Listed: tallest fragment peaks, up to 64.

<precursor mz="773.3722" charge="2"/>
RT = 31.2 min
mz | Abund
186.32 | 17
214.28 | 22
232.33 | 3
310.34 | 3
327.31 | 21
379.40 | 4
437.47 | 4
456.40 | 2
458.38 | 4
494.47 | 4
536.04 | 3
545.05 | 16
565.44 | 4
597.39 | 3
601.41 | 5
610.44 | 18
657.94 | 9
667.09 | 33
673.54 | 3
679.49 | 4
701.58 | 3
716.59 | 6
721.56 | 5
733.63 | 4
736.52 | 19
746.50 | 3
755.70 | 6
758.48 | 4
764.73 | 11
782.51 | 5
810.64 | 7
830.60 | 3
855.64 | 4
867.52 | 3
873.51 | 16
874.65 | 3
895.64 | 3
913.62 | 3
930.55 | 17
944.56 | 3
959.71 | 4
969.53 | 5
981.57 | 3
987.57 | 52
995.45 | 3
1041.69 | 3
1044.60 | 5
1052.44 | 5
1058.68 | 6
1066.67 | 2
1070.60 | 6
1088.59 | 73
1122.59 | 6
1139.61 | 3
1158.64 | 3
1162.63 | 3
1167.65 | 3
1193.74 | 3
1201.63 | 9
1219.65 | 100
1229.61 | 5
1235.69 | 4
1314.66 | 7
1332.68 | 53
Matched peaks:
| m/z | ion |
|---|---|
| 232.33 | y2+ +GR |
| 379.40 | y3+ +F |
| 565.44 | y4+ +W |
| 679.49 | y5+ +N |
| 736.52 | y6+ +G |
| 873.51 | y7+ +H |
| 437.47 | y7++ |
| 930.55 | y8+ +G |
| 987.57 | y9+ +G |
| 494.47 | y9++ |
| 1088.59 | y10+ +T |
| 545.05 | y10++ |
| 1219.65 | y11+ +M |
| 610.44 | y11++ |
| 1332.68 | y12+ +I |
| 667.09 | y12++ |
| 716.59 | y13++ +V |
| 327.31 | b3+ +NVI |
| 458.38 | b4+ +M |
| 673.54 | b7+ +TGG |
| 810.64 | b8+ +H |
| 867.52 | b9+ +G |
| 981.57 | b10+ +N |
| 1167.65 | b11+ +W |
| 1314.66 | b12+ +F |
| 969.53 | y9-H2O+ |
| 1070.60 | y10-H2O+ |
| 1201.63 | y11-H2O+ |
| 310.34 | b3-NH3+ |
| 186.32 | a2+ |
| 782.51 | a8+ |
| 1139.61 | a11+ |
| 214.28 | b2+ or y2-H2O+ |
| 657.94 | b12++ or y12-H2O++ |
| 764.73 | parent-H2O++ |
| 874.65 | y7+ isotope |
Top hit: NVIMTGGHGNWFGR
Certainty: 99%
Bonds covered: 12 of 13
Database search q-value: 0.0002
Observed mass: 1544.730 Da

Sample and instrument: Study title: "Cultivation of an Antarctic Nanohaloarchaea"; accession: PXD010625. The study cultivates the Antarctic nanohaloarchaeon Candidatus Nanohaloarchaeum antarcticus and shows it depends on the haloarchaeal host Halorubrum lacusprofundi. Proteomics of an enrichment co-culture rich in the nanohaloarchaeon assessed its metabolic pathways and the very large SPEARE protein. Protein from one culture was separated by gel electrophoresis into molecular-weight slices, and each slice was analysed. Sample conditions: run type: fraction series; organism: Candidatus Nanohaloarchaeum antarcticus with Halorubrum lacusprofundi (enrichment co-culture); material: cells (whole cell protein extract); extract: SDS-PAGE gel slice, in-gel trypsin digest; fraction: gel slice 52-95 kDa. Proteins were digested with trypsin. MS used: Orbitrap Fusion Lumos. Low-resolution MS/MS; allow 0.5 m/z on fragment masses.